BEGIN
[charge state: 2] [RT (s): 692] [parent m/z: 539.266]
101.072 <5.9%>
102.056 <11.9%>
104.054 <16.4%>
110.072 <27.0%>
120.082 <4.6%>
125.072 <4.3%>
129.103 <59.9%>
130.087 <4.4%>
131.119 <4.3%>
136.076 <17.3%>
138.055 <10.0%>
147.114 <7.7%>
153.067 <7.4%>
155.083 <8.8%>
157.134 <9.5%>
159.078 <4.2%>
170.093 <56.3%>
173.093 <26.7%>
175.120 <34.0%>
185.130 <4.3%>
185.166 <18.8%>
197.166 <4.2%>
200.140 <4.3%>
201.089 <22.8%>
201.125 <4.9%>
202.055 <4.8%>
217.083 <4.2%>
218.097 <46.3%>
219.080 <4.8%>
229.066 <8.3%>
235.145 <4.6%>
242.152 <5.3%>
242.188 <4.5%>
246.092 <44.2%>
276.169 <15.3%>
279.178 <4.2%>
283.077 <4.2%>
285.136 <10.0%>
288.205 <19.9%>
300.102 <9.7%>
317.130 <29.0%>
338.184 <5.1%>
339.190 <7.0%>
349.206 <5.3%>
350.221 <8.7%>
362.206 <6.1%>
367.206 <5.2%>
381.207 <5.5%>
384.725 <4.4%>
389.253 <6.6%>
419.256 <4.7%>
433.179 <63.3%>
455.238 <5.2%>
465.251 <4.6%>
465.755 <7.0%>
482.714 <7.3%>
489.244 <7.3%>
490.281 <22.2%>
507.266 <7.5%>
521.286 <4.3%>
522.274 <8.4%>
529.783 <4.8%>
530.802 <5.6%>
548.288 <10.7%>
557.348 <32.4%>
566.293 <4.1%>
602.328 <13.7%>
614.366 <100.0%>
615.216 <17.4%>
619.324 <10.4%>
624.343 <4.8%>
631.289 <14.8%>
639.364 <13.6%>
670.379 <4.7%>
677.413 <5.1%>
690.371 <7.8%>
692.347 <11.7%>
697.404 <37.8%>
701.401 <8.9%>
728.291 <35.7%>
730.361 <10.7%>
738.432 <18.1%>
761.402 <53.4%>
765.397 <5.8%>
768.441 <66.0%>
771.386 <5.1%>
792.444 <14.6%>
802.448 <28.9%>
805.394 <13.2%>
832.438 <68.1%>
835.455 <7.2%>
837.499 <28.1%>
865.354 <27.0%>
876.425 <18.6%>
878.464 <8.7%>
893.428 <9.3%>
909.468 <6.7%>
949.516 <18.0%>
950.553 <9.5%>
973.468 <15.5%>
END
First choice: NMAM(+15.99)GPALTR (99%)
Mods: oxidation on M4
Matched intensity: 38%
Source protein: Nicotinate-nucleotide--dimethylbenzimidazole phosphoribosyltransferase (cobT, A0A8S0XBY8)
Residues: 147-156
Order not fixed by the main ion series: N1-M2, P6-A7
Assignments: immonium M (104.054), y1 (175.120), a2 (218.097), b2-NH3 (229.066), b2 (246.092), y2 (276.169), y5 2+ (279.178), b3-NH3 (300.102), b3 (317.130), y7-CH4SO 2+ (349.206), y7 2+ (381.207), y3 (389.253), p-CH4SO 2+ (507.266), y5 (557.348), y6 (614.366), y7-CH4SO (697.404), y7 (761.402), y8-CH4SO (768.441), y8 (832.438)
Another precursor seems to contribute: KFTVIEANR [z=2] - y4 (489.244), y5 (602.328), y6 (701.401), y7 (802.448), y8 (949.516)

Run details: Material from Acididesulfobacillus acetoxydans was analysed. Conditions of this sample: strain: DSM 29876; material: cells; medium: anoxic basal medium with glycerol and yeast extract; time: mid-exponential phase; treatment: nitrate as electron acceptor (20 mM nitrate). Protease used: trypsin. These are HCD spectra acquired on Orbitrap Exploris 480.